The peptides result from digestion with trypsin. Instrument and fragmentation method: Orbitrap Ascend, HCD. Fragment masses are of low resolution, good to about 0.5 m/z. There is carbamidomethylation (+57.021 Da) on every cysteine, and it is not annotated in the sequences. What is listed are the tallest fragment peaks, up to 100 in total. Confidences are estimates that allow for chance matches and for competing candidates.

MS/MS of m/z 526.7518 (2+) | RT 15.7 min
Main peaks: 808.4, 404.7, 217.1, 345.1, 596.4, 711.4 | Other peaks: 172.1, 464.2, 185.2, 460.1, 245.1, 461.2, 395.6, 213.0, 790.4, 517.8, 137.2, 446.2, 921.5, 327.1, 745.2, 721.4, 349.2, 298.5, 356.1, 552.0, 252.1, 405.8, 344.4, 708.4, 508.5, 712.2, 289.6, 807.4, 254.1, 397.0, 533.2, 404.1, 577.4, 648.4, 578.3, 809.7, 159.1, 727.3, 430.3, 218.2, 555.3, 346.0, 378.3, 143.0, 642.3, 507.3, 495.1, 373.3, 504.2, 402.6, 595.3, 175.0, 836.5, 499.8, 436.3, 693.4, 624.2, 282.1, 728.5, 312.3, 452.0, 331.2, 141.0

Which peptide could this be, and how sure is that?
MLPDK(+8)DCR(+10) (confidence 0.99)

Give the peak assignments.
ion	m/z
y1	185.2
a2	217.1
b2	245.1
y2-H2O	327.1
y2	345.1
y5++	356.1
y6++	404.7
y3	460.1
parent-H2O++	517.8
y4	596.4
y5	711.4
y5 iso1	712.2
y6-H2O	790.4
y6	808.4
y7	921.5

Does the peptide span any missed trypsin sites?
Zero.

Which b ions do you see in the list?
b2.

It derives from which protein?
Cofilin-1 (CFL1, P23528), residues 74 to 81.

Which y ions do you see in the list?
y1, y2, y3, y4, y5, y6 and y7.